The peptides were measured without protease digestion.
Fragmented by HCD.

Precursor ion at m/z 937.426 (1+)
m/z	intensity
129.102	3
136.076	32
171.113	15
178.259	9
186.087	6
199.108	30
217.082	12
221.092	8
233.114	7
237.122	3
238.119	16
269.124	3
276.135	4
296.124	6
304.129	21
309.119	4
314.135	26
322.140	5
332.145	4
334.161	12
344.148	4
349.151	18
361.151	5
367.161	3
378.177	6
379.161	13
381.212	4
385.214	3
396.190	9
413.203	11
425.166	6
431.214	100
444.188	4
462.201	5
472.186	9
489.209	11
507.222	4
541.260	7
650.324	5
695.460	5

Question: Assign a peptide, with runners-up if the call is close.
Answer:
#1 GTYGQPTDV: 0.98

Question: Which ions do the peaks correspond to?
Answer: 431.214 [y4] | 136.076 [Y immonium] | 199.108 [PT internal] | 314.135 [PTD internal] | 349.151 [YGQ internal] | 171.113 [PT-CO internal] | 379.161 [b4] | 217.082 [TD internal] | 334.161 [y3] | 413.203 [y4-H2O] | 489.209 [b5-H2O] | 221.092 [YG internal] | 233.114 [y2] | 541.260 [y5-H2O] | 186.087 [GQ internal] | 296.124 [PTD-H2O internal] | 361.151 [b4-H2O] | 322.140 [b3] | 507.222 [b5]